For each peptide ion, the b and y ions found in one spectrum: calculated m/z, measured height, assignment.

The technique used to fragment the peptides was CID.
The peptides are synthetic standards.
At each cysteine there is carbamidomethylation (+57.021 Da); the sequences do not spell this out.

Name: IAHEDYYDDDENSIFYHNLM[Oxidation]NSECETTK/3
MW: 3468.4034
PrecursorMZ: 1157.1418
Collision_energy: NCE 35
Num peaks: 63
322.1874 1 b3
349.2082 1 y3
365.1638 1 b6++
384.1656 2 y6++
427.6816 2 y7++
451.2299 18 b4
478.2508 4 y4
484.7031 3 y8++
558.2208 1 y9++
566.2569 24 b5
614.7628 5 y10++
619.2358 3 b10++
638.2814 24 y5
671.7843 6 y11++
683.7571 7 b11++
729.3203 36 b6
740.3138 21 y12++
740.7786 21 b12++
767.3240 7 y6
784.2946 7 b13++
821.8455 15 y13++
840.8366 4 b14++
854.3560 19 y7
892.3835 37 b7
895.3796 32 y14++
914.3708 9 b15++
951.9217 8 y15++
968.3989 33 y8
995.9025 22 b16++
1007.4105 41 b8
1052.4591 22 y17++
1064.4320 24 b17++
1115.4343 44 y9
1116.9805 48 y18++
1121.4534 31 b18++
1122.4375 42 b9
1174.4939 35 y19++
1177.9955 5 b19++
1228.5184 20 y10
1232.0074 75 y20++
1237.4644 18 b10
1251.5132 25 b20++
1289.5209 79 y21++
1342.5614 54 y11
1352.0507 4 b22++
1366.5070 12 b11
1371.0525 77 y22++
1479.6202 36 y12
1480.5499 21 b12
1496.5873 10 b24++
1510.0977 100 y24++
1561.1085 12 b25++
1567.5819 5 b13
1642.6836 19 y13
1643.1484 19 y26++
1662.1562 4 b27++
1678.6670 2 y27++
1680.6660 11 b14
1789.7520 14 y14
1827.7344 8 b15
1902.8361 2 y15
1989.8680 1 y16
1990.7977 11 b16

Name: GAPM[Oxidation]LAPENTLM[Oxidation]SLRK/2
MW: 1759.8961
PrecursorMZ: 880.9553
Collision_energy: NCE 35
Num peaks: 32
303.2139 1 y2
373.1540 2 b4
416.2980 1 y3
486.2381 5 b5
489.7737 1 y8++
503.3300 3 y4
557.2752 18 b6
602.8214 1 y10++
638.3399 2 y11++
650.3654 2 y5
654.3279 1 b7
694.8820 1 y12++
763.4495 2 y6
768.3997 4 y13++
783.3705 1 b8
807.9025 13 b15++
816.9260 100 y14++
864.4971 10 y7
897.4135 1 b9
978.5401 4 y8
998.4612 1 b10
1107.5826 1 y9
1111.5452 2 b11
1204.6354 65 y10
1258.5806 2 b12
1275.6726 13 y11
1345.6127 1 b13
1388.7566 3 y12
1458.6967 1 b14
1535.7920 1 y13
1614.7979 1 b15
1632.8447 1 y14

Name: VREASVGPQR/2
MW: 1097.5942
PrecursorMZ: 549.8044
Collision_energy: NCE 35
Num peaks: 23
175.1190 24 y1
256.1768 23 b2
272.1479 2 b5++
278.6637 1 y5++
303.1775 7 y2
321.6821 3 b6++
322.1797 3 y6++
350.1928 2 b7++
385.2194 22 b3
400.2303 24 y3
456.2565 21 b4
457.2518 76 y4
462.7485 10 b9++
500.2701 22 y9++
543.2885 47 b5
556.3202 20 y5
642.3569 60 b6
643.3522 56 y6
699.3784 72 b7
714.3893 51 y7
796.4312 6 b8
843.4319 100 y8
924.4897 55 b9

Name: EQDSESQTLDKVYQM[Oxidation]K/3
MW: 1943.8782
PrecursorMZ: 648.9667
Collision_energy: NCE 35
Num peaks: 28
258.1085 4 b2
293.1387 2 y4++
294.1482 2 y2
373.1354 1 b3
406.7204 7 y6++
422.2068 3 y3
460.1674 1 b4
464.2339 7 y7++
520.7759 6 y8++
571.2997 25 y9++
585.2701 26 y4
589.2100 1 b5
631.2808 35 b11++
635.3290 10 y10++
678.8450 100 y11++
680.8150 1 b12++
684.3385 2 y5
743.3663 42 y12++
762.3466 1 b13++
786.8823 39 y13++
804.3006 1 b7
812.4335 2 y6
844.3958 66 y14++
905.3483 2 b8
908.4251 5 y15++
927.4604 1 y7
1018.4324 1 b9
1133.4594 2 b10

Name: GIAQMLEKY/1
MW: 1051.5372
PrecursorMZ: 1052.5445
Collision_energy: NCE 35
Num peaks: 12
310.1761 5 y2
370.2085 4 b4
439.2187 13 y3
501.2490 28 b5
552.3028 30 y4
614.3331 46 b6
683.3433 29 y5
743.3756 100 b7
811.4019 13 y6
871.4706 41 b8
882.4390 45 y7
995.5230 1 y8

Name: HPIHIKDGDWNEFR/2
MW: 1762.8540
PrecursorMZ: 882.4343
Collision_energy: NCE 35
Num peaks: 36
322.1874 9 y2
348.2030 6 b3
421.2376 3 b7++
451.2299 3 y3
462.2039 5 y7++
485.2619 4 b4
507.2618 3 b9++
519.7174 1 y8++
565.2729 4 y4
583.7649 2 y9++
598.3460 8 b5
600.3015 3 b10++
640.3069 5 y10++
657.3229 2 b11++
708.8364 22 y11++
721.8442 2 b12++
726.4410 5 b6
751.3522 72 y5
765.3784 100 y12++
795.3784 9 b13++
813.9048 94 y13++
841.4679 26 b7
866.3792 6 y6
898.4894 2 b8
923.4006 74 y7
1013.5163 19 b9
1038.4275 24 y8
1166.5225 27 y9
1199.5956 1 b10
1279.6066 19 y10
1313.6385 1 b11
1416.6655 93 y11
1442.6812 4 b12
1529.7495 35 y12
1589.7495 4 b13
1626.8024 2 y13

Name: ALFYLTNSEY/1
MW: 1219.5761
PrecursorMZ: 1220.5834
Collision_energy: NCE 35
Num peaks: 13
398.1558 2 y3
495.2602 16 b4
512.1987 7 y4
608.3442 33 b5
613.2464 16 y5
709.3920 43 b6
726.3304 23 y6
823.4349 28 b7
889.3938 42 y7
910.4669 61 b8
1036.4622 20 y8
1039.5095 100 b9
1149.5463 1 y9

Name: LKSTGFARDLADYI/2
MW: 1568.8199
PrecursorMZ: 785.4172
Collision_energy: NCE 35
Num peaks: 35
242.1863 3 b2
295.1652 4 y2
329.2183 1 b3
353.2001 1 b7++
410.1922 1 y3
430.2660 1 b4
431.2507 1 b8++
433.2243 1 y7++
481.2293 1 y4
487.2875 1 b5
488.7642 1 b9++
542.2771 1 y9++
545.3062 2 b10++
580.8248 11 b11++
594.3134 2 y5
621.3117 1 y11++
634.3559 4 b6
638.3383 74 b12++
664.8277 1 y12++
709.3403 1 y6
719.8699 100 b13++
728.8752 15 y13++
861.4941 4 b8
865.4414 5 y7
936.4785 7 y8
976.5211 11 b9
1083.5470 5 y9
1089.6051 10 b10
1140.5684 9 y10
1160.6422 10 b11
1241.6161 8 y11
1275.6692 12 b12
1328.6481 33 y12
1438.7325 1 b13
1456.7430 1 y13